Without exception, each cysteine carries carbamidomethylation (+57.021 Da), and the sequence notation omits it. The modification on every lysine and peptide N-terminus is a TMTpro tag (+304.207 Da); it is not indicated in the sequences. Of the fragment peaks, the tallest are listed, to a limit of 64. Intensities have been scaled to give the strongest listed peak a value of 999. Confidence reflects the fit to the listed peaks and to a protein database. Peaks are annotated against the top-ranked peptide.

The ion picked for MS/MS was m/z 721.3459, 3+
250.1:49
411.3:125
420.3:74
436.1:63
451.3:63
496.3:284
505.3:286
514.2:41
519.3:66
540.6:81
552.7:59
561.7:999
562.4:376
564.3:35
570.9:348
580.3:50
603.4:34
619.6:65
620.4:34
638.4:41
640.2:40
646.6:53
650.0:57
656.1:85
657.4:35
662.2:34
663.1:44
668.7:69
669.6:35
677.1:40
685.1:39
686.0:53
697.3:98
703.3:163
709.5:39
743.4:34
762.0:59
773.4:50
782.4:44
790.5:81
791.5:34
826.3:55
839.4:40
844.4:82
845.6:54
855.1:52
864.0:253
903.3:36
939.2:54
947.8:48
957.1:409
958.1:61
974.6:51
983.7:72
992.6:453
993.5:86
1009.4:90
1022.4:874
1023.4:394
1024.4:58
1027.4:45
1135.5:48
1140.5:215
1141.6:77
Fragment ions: 250.1 -> y2 +AC, 436.1 -> y3 +W, 640.2 -> y5 +GF, 697.3 -> y6 +G, 826.3 -> y7 +E, 1022.4 -> y9 +PV, 1135.5 -> y10 +L, 580.3 -> b3 +SGM, 782.4 -> b5 +TT, 839.4 -> b6 +G, 1027.4 -> b8 +ST, 1140.5 -> b9 +L, 570.9 -> b9++, 762.0 -> b13++, 790.5 -> b14++ +G, 864.0 -> b15++ +F, 957.1 -> b16++ +W, 992.6 -> b17++ +A, 1009.4 -> b8-H2O, 561.7 -> b9-H2O++, 1023.4 -> y9 iso1, 1141.6 -> b9 iso1
Call: SGMTTGSTLPVEGGFWAC (0.99)
Modifications: only the fixed ones
Formula: C88[13C]7H145N21[15N]2O30S2
Monoisotopic mass: 2161.0145 Da
Explained intensity: 60%
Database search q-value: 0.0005
Species: Homo sapiens
Neutral mass: 2161.016 Da

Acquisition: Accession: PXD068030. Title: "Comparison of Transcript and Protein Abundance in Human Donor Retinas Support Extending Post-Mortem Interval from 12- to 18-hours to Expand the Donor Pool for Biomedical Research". Organism(s): Homo sapiens. Sample conditions: material: retina (macular punch inferior to fovea); mixed in multiplex: post-mortem interval 12 h and 18 h, 7 donors; fraction: high pH fraction 25% acetonitrile. enzyme=trypsin. Fragment spectra were generated by CID and measured on Orbitrap Eclipse. Fragment masses are of low resolution, good to about 0.5 m/z.